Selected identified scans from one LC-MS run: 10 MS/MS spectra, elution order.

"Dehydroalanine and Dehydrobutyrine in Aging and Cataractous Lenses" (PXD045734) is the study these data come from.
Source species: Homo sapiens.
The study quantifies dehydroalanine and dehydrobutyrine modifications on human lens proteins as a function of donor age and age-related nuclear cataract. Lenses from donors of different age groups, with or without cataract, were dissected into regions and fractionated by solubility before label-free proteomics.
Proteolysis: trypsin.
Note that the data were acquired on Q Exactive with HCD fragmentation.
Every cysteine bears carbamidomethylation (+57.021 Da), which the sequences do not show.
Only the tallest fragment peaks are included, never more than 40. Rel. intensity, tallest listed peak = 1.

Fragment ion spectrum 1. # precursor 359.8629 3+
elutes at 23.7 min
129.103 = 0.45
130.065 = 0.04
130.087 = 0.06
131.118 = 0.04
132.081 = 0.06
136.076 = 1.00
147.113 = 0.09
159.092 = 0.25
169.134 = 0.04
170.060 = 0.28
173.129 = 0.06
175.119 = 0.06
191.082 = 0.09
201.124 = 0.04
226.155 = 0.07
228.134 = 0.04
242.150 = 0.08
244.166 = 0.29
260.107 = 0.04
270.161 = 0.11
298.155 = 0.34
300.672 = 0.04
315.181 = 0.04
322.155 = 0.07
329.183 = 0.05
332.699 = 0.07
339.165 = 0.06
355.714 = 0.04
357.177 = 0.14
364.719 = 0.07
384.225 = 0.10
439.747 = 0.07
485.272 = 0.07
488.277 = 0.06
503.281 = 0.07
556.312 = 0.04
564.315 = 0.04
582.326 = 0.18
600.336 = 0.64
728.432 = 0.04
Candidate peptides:
#1 YWKPTGTPK, almost certain
Calculated monoisotopic mass: 1076.5655 Da; Precursor error: +1.3 ppm; Cleavages seen: 5 of 8; Taxon: Homo sapiens; Neutral mass: 1076.567 Da
Assignments: {"y1-H2O": 129.103, "y1-NH3": 130.087, "immonium Y": 136.076, "y1": 147.113, "immonium W": 159.092, "y2-H2O": 226.155, "y2": 244.166, "y6(2+)": 300.672, "int. WK": 315.181, "a2": 322.155, "y7-H2O(2+)": 355.714, "int. PTGT": 357.177, "y7(2+)": 364.719, "y4-H2O": 384.225, "y5-H2O": 485.272, "y5": 503.281, "y6-H2O": 582.326, "y6": 600.336, "y7": 728.432}

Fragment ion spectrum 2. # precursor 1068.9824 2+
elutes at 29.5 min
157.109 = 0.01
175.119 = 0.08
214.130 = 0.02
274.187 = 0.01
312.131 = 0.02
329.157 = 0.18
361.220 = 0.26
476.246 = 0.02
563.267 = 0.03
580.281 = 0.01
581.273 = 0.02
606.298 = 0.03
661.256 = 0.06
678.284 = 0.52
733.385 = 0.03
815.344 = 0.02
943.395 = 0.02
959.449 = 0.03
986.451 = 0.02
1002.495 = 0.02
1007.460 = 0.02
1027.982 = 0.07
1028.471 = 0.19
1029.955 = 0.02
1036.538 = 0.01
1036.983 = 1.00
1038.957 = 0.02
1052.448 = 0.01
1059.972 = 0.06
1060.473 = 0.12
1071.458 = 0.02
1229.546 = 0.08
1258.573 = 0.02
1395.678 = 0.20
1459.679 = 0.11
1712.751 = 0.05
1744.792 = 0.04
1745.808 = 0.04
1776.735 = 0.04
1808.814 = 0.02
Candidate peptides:
#1 RGDYADHQQWM(+15.99)GLSDSVR, almost certain
Calculated monoisotopic mass: 2135.9443 Da; Precursor error: +2.8 ppm; Cleavages seen: 11 of 17; Taxon: Homo sapiens; Neutral mass: 2135.950 Da
Assignments: {"y1-H2O": 157.109, "y1": 175.119, "b2": 214.130, "y2": 274.187, "b3-NH3": 312.131, "b3": 329.157, "y3": 361.220, "y4": 476.246, "b6-NH3": 661.256, "b6": 678.284, "y7": 733.385, "b7": 815.344, "b8": 943.395, "y9-CH4SO": 1002.495, "precursor-CH4SO(2+)": 1036.983, "precursor-H2O(2+)": 1059.972, "precursor-NH3(2+)": 1060.473, "b9": 1071.458, "y12-CH4SO": 1395.678, "y12": 1459.679, "b15-CH4SO": 1712.751, "b15": 1776.735, "y15": 1808.814}

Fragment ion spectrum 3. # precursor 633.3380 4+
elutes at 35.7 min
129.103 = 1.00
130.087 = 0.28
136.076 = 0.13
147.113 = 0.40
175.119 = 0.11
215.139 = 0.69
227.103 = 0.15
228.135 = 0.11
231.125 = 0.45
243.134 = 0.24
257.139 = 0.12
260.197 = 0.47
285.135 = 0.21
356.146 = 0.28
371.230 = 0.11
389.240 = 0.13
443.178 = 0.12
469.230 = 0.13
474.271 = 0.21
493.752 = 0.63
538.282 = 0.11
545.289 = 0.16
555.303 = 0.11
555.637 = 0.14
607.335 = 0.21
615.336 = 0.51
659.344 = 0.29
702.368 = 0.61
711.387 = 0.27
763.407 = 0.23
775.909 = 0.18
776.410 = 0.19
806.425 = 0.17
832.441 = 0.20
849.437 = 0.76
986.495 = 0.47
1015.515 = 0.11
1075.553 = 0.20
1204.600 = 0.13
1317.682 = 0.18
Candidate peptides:
#1 LEKDRFSVNLDVKHFSPEELK, almost certain
Calculated monoisotopic mass: 2529.3227 Da; Precursor error: +0.1 ppm; Cleavages seen: 12 of 20; Taxon: Homo sapiens; Neutral mass: 2529.323 Da
Assignments: {"y1-H2O": 129.103, "y1-NH3": 130.087, "y1": 147.113, "a2": 215.139, "int. PE": 227.103, "int. NL": 228.135, "b2": 243.134, "int. HF-CO": 257.139, "y2": 260.197, "int. HF": 285.135, "int. PEE": 356.146, "b3": 371.230, "y3": 389.240, "int. SPEE": 443.178, "b4-NH3": 469.230, "y8(2+)": 493.752, "b9(2+)": 545.289, "y10(2+)": 607.335, "y5": 615.336, "b11(2+)": 659.344, "y6": 702.368, "y19(3+)": 763.407, "y20(3+)": 806.425, "y7": 849.437, "y8": 986.495, "b11": 1317.682}

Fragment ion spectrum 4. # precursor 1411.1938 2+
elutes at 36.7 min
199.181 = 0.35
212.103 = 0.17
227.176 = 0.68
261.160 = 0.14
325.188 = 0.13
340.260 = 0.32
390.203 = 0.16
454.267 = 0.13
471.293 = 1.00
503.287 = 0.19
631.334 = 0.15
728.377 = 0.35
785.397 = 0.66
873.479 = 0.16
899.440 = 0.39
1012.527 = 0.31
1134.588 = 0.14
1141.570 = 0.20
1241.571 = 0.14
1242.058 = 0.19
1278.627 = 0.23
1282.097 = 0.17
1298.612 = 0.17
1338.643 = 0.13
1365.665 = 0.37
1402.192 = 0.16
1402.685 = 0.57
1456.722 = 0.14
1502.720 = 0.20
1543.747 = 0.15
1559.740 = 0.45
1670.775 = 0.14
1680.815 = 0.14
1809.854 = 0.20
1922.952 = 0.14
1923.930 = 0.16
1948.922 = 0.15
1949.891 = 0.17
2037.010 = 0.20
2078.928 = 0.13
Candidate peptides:
#1 IIIFEQENFQGHSHELNGPCPNLK, almost certain
Calculated monoisotopic mass: 2820.3653 Da; Precursor error: +2.7 ppm; Cleavages seen: 15 of 23; Taxon: Homo sapiens; Neutral mass: 2820.373 Da
Assignments: {"a2": 199.181, "int. PN": 212.103, "b2": 227.176, "int. IF": 261.160, "int. PNL": 325.188, "b3": 340.260, "int. IFE": 390.203, "y4-NH3": 454.267, "y4": 471.293, "int. IIFE": 503.287, "y5": 631.334, "y6": 728.377, "y7": 785.397, "b7": 873.479, "y8": 899.440, "y9": 1012.527, "b9": 1134.588, "y10": 1141.570, "y21(2+)": 1241.571, "y11": 1278.627, "y12": 1365.665, "precursor-H2O(2+)": 1402.192, "precursor-NH3(2+)": 1402.685, "b12": 1456.722, "y13": 1502.720, "b13": 1543.747, "y14": 1559.740, "y15-NH3": 1670.775, "b14": 1680.815, "b15": 1809.854, "b16": 1922.952, "y17": 1948.922, "b17": 2037.010}

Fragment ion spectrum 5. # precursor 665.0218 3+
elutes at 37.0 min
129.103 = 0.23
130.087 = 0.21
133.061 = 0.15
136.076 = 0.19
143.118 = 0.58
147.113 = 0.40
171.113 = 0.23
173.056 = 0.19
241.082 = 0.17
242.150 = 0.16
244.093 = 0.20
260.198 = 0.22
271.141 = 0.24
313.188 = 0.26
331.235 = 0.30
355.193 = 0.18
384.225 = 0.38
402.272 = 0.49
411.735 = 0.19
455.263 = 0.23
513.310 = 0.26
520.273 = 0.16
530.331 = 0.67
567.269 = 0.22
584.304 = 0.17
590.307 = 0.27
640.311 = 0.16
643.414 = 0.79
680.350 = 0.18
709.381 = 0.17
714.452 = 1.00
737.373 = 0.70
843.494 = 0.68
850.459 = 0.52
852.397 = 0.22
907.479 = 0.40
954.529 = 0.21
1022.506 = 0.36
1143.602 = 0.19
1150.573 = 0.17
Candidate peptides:
#1 AVGPHQFLGDQEAIQAAIK, almost certain
Calculated monoisotopic mass: 1992.0429 Da; Precursor error: +0.3 ppm; Cleavages seen: 14 of 18; Taxon: Homo sapiens; Neutral mass: 1992.044 Da
Assignments: {"y1-H2O": 129.103, "y1-NH3": 130.087, "a2": 143.118, "y1": 147.113, "b2": 171.113, "int. GD": 173.056, "int. IQ": 242.150, "int. DQ": 244.093, "y2": 260.198, "int. QAA": 271.141, "int. AIQ": 313.188, "y3": 331.235, "int. AIQA": 384.225, "y4": 402.272, "y5-NH3": 513.310, "y5": 530.331, "b11-NH3(2+)": 567.269, "b6": 590.307, "b12(2+)": 640.311, "y6": 643.414, "int. PHQFLG": 680.350, "a7": 709.381, "y7": 714.452, "b7": 737.373, "y8": 843.494, "b8": 850.459, "b9": 907.479, "y9-NH3": 954.529, "b10": 1022.506, "y11": 1143.602, "b11": 1150.573}

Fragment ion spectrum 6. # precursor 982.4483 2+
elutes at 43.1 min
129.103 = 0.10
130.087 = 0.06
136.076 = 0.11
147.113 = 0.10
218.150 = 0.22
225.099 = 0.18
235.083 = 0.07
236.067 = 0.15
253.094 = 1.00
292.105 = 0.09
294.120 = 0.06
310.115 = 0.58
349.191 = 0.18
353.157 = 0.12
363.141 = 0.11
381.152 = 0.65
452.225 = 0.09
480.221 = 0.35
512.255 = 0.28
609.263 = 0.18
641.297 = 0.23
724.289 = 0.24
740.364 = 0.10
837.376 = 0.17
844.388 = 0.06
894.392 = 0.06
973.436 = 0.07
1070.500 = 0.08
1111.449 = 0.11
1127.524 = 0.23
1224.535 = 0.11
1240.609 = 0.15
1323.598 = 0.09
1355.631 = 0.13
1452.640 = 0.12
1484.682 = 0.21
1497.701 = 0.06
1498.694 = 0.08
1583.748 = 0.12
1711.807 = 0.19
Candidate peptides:
#1 DHGAVEDLGGCLVEYMAK, almost certain
Calculated monoisotopic mass: 1962.8815 Da; Precursor error: +0.3 ppm; Cleavages seen: 15 of 17; Taxon: Homo sapiens; Neutral mass: 1962.882 Da
Assignments: {"y1-H2O": 129.103, "y1-NH3": 130.087, "immonium Y": 136.076, "y1": 147.113, "y2": 218.150, "a2": 225.099, "b2-H2O": 235.083, "b2": 253.094, "b3-H2O": 292.105, "b3": 310.115, "y3": 349.191, "a4": 353.157, "b4-H2O": 363.141, "b4": 381.152, "a5": 452.225, "b5": 480.221, "y4": 512.255, "b6": 609.263, "y5": 641.297, "b7": 724.289, "y6": 740.364, "b8": 837.376, "b9": 894.392, "precursor-H2O(2+)": 973.436, "y9": 1070.500, "b11": 1111.449, "y10": 1127.524, "b12": 1224.535, "y11": 1240.609, "b13": 1323.598, "y12": 1355.631, "b14": 1452.640, "y13": 1484.682, "y14": 1583.748, "y16": 1711.807}

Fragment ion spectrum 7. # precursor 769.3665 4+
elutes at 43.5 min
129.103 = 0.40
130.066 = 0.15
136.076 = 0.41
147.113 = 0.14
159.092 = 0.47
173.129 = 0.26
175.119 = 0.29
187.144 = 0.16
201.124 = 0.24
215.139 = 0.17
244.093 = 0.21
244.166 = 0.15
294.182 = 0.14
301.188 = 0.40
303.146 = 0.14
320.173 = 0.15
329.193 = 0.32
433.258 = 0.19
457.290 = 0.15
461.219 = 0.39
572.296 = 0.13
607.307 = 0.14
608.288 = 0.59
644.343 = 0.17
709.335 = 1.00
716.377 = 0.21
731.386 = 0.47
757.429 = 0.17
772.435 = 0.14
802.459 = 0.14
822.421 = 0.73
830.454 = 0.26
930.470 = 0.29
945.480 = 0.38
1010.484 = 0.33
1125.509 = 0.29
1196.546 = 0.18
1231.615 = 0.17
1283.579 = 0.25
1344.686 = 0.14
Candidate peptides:
#1 YRLPSNVDQSALSCSLSADGMLTFCGPK, almost certain
Calculated monoisotopic mass: 3073.4307 Da; Precursor error: +2.0 ppm; Cleavages seen: 18 of 27; Taxon: Homo sapiens; Neutral mass: 3073.437 Da
Assignments: {"y1-H2O": 129.103, "immonium Y": 136.076, "y1": 147.113, "int. LS-CO": 173.129, "int. LT-CO": 187.144, "int. LS": 201.124, "int. LT": 215.139, "int. DQ": 244.093, "y2": 244.166, "y3": 301.188, "b2-NH3": 303.146, "b2": 320.173, "b3": 433.258, "y4": 461.219, "b11-H2O(2+)": 607.307, "y5": 608.288, "y6": 709.335, "b6": 731.386, "a7": 802.459, "y7": 822.421, "b7": 830.454, "b8": 945.480, "y9": 1010.484, "y10": 1125.509, "y11": 1196.546, "b11": 1231.615, "y12": 1283.579, "b12": 1344.686}

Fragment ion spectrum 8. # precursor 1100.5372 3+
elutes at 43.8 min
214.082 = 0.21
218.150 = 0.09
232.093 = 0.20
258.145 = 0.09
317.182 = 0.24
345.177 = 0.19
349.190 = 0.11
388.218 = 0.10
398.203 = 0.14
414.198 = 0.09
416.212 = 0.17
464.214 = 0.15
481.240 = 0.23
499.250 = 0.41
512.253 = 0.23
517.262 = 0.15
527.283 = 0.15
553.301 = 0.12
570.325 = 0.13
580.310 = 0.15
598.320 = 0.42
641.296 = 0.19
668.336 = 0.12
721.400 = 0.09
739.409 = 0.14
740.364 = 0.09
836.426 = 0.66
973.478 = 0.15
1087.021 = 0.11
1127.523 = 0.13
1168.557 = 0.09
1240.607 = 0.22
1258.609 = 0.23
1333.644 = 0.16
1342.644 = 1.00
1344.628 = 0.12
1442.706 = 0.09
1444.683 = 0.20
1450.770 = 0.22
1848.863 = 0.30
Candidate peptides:
#1 SSGLATVPAPGLERDHGAVEDLGGCLVEYMAK, highly likely
Calculated monoisotopic mass: 3298.5962 Da; Precursor error: -2.0 ppm; Cleavages seen: 14 of 31; Taxon: Homo sapiens; Neutral mass: 3298.590 Da
Assignments: {"b3-H2O": 214.082, "y2": 218.150, "b3": 232.093, "int. SGL": 258.145, "a4": 317.182, "b4": 345.177, "y3": 349.190, "a5": 388.218, "b5-H2O": 398.203, "b5": 416.212, "b6-H2O": 499.250, "y4": 512.253, "b6": 517.262, "b7-H2O": 598.320, "y5": 641.296, "int. PGLERD": 668.336, "y6": 740.364, "y7-NH3": 836.426, "y10": 1127.523, "y11": 1240.607, "y23(2+)": 1258.609, "y25-H2O(2+)": 1333.644, "y25(2+)": 1342.644, "y27(2+)": 1442.706, "y17": 1848.863}

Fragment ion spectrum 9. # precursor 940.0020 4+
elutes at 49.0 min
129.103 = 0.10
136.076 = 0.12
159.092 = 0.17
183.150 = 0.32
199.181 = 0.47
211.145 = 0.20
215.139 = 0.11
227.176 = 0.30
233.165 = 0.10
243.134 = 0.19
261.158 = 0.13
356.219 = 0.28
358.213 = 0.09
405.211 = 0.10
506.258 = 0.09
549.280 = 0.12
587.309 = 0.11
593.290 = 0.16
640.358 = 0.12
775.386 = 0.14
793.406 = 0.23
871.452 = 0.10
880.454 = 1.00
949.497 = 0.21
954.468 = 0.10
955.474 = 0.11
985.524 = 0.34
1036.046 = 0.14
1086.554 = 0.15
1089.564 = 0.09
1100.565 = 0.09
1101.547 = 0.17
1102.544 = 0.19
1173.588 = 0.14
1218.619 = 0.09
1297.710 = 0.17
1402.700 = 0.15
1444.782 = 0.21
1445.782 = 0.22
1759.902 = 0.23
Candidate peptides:
#1 IIEIEGNRLTSAFIETPIPLFTQSHGVSLSTGSGGK, almost certain
Calculated monoisotopic mass: 3755.9734 Da; Precursor error: +1.5 ppm; Cleavages seen: 18 of 35; Taxon: Homo sapiens; Neutral mass: 3755.979 Da
Assignments: {"y1-H2O": 129.103, "int. PI-CO": 183.150, "a2": 199.181, "int. PI": 211.145, "int. LT": 215.139, "b2": 227.176, "int. IE": 243.134, "y3": 261.158, "b3": 356.219, "int. PLF": 358.213, "y5": 405.211, "y6": 506.258, "y18(3+)": 587.309, "y7": 593.290, "b12-H2O(2+)": 640.358, "y16(2+)": 775.386, "y9": 793.406, "y18-H2O(2+)": 871.452, "y18(2+)": 880.454, "y11": 949.497, "y20(2+)": 985.524, "y21(2+)": 1036.046, "y12": 1086.554, "y22(2+)": 1100.565, "y13": 1173.588, "b12": 1297.710, "y15": 1402.700, "b13": 1444.782, "b13 13C": 1445.782, "y18": 1759.902}

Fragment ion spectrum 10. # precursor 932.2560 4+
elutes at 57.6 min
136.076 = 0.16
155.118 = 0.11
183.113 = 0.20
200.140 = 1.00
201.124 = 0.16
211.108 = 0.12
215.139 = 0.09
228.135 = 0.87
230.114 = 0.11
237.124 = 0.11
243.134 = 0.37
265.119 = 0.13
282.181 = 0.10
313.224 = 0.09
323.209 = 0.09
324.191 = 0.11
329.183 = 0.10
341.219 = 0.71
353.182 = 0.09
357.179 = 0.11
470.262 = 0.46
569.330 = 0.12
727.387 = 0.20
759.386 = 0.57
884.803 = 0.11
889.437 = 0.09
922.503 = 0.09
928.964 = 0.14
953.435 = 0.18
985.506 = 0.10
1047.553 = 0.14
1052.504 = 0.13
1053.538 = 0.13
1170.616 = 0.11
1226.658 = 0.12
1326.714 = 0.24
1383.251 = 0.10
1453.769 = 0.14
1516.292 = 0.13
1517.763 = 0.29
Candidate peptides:
#1 NLLEVQTYISILQQIIHTTPPASIVTSGM(+15.99)REEK, highly likely
Calculated monoisotopic mass: 3724.9710 Da; Precursor error: +6.4 ppm; Cleavages seen: 12 of 32; Taxon: Homo sapiens; Neutral mass: 3724.995 Da
Assignments: {"immonium Y": 136.076, "int. IS-H2O": 183.113, "a2": 200.140, "int. IS": 201.124, "b2-NH3": 211.108, "int. LE-CO": 215.139, "b2": 228.135, "int. QT": 230.114, "int. TY-CO": 237.124, "int. LE": 243.134, "int. TY": 265.119, "a3": 313.224, "b3-H2O": 323.209, "b3-NH3": 324.191, "int. VQT": 329.183, "b3": 341.219, "int. PPAS": 353.182, "int. EVQ": 357.179, "b4": 470.262, "b5": 569.330, "y14-CH4SO(2+)": 727.387, "y14(2+)": 759.386, "y24(3+)": 884.803, "y8-CH4SO": 889.437, "y25(3+)": 922.503, "y17(2+)": 928.964, "y8": 953.435, "y18(2+)": 985.506, "y9": 1052.504, "y22(2+)": 1226.658, "y24(2+)": 1326.714, "y25(2+)": 1383.251, "y14-CH4SO": 1453.769, "y14": 1517.763}